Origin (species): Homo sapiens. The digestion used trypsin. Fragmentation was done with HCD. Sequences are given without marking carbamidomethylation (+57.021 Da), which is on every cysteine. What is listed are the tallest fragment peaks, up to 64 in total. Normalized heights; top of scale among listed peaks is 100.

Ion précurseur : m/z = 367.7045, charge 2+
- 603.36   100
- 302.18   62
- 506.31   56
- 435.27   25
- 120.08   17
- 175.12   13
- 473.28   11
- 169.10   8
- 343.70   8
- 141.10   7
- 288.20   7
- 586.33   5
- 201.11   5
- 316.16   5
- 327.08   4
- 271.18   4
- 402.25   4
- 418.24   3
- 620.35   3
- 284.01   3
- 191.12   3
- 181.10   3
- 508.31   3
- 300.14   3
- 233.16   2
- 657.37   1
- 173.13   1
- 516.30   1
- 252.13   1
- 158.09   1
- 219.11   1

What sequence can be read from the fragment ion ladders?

Precursor m/z = 367.7045, charge = 2+, neutral mass = 733.394 Da.

y ladder from the C-terminus, baseline water + proton = 19.018:
y1 175.12: +156.10 = R
y2 288.20: +113.08 = L/I
y3 435.27: +147.07 = F
y4 506.31: +71.04 = A
y5 603.36: +97.05 = P
The whole peptide (MH+) lies 131.04 above the last y ion, matching M

The peptide that matches is MPAFLR, with a calculated mass of 733.395 Da. The ladders do not distinguish L from I.

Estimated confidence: 99%
Peak annotations:
- 175.12: y1+
- 288.20: y2+
- 435.27: y3+
- 506.31: y4+
- 603.36: y5+
- 302.18: y5++
- 300.14: b3+
- 158.09: y1-NH3+
- 271.18: y2-NH3+
- 418.24: y3-NH3+
- 586.33: y5-NH3+
- 201.11: a2+
- 141.10: internal PA-CO
- 169.10: internal PA
- 191.12: internal AF-CO
- 219.11: internal AF
- 316.16: internal PAF
- 120.08: Imm-F